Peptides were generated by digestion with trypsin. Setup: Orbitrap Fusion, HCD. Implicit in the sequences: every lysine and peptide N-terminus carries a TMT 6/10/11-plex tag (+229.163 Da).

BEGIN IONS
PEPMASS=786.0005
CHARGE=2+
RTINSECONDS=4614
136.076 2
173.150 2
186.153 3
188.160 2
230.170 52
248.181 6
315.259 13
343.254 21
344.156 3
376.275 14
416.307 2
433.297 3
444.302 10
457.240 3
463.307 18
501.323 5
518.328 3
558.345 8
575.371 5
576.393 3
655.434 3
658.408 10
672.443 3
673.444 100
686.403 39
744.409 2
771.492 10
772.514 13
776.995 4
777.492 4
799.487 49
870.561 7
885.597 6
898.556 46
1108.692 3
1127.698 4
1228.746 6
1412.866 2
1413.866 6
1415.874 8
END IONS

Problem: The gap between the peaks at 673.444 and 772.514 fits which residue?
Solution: Gap: 99.070 | Match: valine (V) | Residue mass: 99.068

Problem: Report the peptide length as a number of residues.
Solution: Residues: 11.

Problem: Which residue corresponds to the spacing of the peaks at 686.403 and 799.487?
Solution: The gap equals 113.084 and corresponds to leucine or isoleucine (L/I), which has a residue mass of 113.084.

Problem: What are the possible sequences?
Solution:
* LTGGQLVPLSK (firm)

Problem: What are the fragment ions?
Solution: 230.17 [intact tag]; 315.26 [a1]; 343.25 [b1]; 344.16 [int TGGQ]; 376.28 [y1]; 416.31 [a2]; 444.30 [b2]; 463.31 [y2]; 501.32 [b3]; 558.35 [b4]; 576.39 [y3]; 655.43 [y4-18]; 658.41 [a5]; 673.44 [y4]; 686.40 [b5]; 771.49 [a6]; 772.51 [y5]; 777.00 [p-18^2]; 777.49 [p-17^2]; 799.49 [b6]; 870.56 [a7]; 885.60 [y6]; 898.56 [b7]; 1108.69 [b9]; 1127.70 [y9]; 1228.75 [y10]